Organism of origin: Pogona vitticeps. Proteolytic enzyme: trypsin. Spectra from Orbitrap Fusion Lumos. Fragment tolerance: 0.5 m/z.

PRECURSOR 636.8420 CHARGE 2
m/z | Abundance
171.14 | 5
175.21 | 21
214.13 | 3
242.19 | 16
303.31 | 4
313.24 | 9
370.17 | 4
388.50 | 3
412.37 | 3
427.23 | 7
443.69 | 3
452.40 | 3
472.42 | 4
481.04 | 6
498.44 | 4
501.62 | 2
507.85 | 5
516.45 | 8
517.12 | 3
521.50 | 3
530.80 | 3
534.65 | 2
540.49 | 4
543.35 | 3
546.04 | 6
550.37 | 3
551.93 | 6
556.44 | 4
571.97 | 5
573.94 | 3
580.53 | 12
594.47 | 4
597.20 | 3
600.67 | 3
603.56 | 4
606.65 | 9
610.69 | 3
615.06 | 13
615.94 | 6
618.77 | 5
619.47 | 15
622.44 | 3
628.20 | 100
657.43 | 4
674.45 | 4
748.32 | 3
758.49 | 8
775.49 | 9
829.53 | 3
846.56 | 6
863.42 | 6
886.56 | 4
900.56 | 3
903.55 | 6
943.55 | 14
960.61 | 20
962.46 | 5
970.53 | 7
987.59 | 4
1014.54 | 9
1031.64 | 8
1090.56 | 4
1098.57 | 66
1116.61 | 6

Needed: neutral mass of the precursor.
1271.669 Da [(m/z − 1.00728) × 2].

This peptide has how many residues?
The peptide is 14 residues long.

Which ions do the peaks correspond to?
175.21 (y1 +R), 303.31 (y2 +K), 674.45 (y6), 775.49 (y7 +T), 846.56 (y8 +A), 903.55 (y9 +G), 452.40 (y9²⁺), 960.61 (y10 +G), 1031.64 (y11 +A), 516.45 (y11²⁺), 551.93 (y12²⁺ +A), 580.53 (y13²⁺ +G), 171.14 (b2 +(+42.01)-AG), 242.19 (b3 +A), 313.24 (b4 +A), 370.17 (b5 +G), 427.23 (b6 +G), 498.44 (b7 +A), 970.53 (b12), 1098.57 (b13 +K), 657.43 (y6-NH3), 758.49 (y7-NH3), 829.53 (y8-NH3), 886.56 (y9-NH3), 943.55 (y10-NH3), 1014.54 (y11-NH3), 214.13 (a3), 628.20 (parent-H2O²⁺)

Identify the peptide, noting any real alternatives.
(+42.01)-AGAAGGATGSARKR
Assignment confidence: high, 99%
Also possible: none in contention

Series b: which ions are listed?
b2, b3, b4, b5, b6, b7, b12 and b13.